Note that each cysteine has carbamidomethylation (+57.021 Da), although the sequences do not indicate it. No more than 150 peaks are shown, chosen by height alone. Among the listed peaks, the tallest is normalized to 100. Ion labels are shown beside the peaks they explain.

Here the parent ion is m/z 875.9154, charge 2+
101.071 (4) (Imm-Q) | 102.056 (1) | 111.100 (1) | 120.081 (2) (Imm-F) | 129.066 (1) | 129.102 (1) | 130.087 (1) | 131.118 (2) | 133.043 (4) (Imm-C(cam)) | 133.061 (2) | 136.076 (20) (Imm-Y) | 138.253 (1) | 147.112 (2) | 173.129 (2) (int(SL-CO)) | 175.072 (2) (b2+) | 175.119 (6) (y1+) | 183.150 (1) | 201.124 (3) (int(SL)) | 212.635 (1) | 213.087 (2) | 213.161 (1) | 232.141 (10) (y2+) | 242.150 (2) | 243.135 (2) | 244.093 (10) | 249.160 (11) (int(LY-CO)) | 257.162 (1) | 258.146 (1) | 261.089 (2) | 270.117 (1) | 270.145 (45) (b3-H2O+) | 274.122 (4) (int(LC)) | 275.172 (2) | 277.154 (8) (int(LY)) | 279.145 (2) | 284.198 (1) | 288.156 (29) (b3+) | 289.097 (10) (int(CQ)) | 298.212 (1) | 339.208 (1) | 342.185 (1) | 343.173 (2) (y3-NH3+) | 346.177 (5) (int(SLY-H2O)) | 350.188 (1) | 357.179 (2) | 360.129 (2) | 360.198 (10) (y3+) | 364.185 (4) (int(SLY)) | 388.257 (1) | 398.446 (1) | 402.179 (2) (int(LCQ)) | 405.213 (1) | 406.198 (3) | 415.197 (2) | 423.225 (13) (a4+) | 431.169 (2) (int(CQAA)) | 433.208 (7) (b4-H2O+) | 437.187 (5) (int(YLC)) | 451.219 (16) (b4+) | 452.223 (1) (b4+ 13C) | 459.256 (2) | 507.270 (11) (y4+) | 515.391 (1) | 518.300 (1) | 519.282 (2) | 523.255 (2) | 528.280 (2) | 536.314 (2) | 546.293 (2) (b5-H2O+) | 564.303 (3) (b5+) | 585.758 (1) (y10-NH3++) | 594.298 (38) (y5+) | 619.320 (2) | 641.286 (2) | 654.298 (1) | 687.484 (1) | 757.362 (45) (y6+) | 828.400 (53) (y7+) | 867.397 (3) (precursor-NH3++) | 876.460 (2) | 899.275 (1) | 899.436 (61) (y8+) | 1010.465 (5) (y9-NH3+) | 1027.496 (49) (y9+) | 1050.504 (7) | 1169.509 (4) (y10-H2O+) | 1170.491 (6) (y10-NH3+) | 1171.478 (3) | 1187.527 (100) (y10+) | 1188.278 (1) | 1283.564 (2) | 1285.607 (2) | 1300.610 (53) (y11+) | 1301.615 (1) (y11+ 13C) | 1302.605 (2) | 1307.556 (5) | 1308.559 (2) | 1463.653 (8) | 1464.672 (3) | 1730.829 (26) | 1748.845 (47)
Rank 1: SSLYLCQAAYSFQGR (very strong)
Modifications: only the fixed ones | Theoretical neutral mass: 1749.8145 Da | Explained intensity: 78% | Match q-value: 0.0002 | Residues whose order the peaks leave open: none

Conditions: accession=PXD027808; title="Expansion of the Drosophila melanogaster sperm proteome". Sample organism: Drosophila melanogaster. Sample conditions: strain: w1118; material: sperm from seminal vesicles; time: 7 days old; medium: cornmeal medium. The peptides come from proteins digested with trypsin. MS used: Q Exactive.